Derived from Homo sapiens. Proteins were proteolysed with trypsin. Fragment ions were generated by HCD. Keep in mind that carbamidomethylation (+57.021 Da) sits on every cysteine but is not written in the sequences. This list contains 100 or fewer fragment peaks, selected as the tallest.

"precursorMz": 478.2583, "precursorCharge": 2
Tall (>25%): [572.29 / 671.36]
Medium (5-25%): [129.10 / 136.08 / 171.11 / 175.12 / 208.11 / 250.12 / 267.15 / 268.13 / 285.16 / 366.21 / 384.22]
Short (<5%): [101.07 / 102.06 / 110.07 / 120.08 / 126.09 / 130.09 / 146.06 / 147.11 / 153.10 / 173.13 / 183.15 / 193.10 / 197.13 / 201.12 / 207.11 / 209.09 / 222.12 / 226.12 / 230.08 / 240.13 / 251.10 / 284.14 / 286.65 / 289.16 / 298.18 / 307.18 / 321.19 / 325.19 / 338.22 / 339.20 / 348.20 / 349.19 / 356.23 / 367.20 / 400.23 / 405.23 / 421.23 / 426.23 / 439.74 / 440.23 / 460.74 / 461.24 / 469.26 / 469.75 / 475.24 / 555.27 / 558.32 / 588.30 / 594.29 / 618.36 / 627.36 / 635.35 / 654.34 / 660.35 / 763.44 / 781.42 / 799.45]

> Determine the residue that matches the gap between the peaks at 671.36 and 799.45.
The residue mass of lysine (K) is 128.09, which matches the gap of 128.09.

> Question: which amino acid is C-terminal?
R (arginine).

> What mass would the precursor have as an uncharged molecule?
954.502 Da [(m/z − 1.00728) × 2].

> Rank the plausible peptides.
(+42.01)-NKVPWNR (99%)

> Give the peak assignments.
m/z 175.12: y1
m/z 197.13: internal VP
m/z 267.15: b2-H2O
m/z 268.13: b2-NH3
m/z 284.14: internal PW
m/z 285.16: b2
m/z 286.65: y4 2+
m/z 289.16: y2
m/z 356.23: a3
m/z 366.21: b3-H2O
m/z 367.20: b3-NH3
m/z 384.22: b3
m/z 400.23: y6 2+
m/z 469.26: precursor-H2O 2+
m/z 469.75: precursor-NH3 2+
m/z 475.24: y3
m/z 555.27: y4-NH3
m/z 572.29: y4
m/z 654.34: y5-NH3
m/z 671.36: y5
m/z 799.45: y6

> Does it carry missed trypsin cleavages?
1 (after K2).

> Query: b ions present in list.
b2 and b3.

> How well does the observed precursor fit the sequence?
m/z (calc) = 478.2591; error = -1.6 ppm.

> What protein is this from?
Mitogen-activated protein kinase 1 (MAPK1, P28482), residues 271 to 277.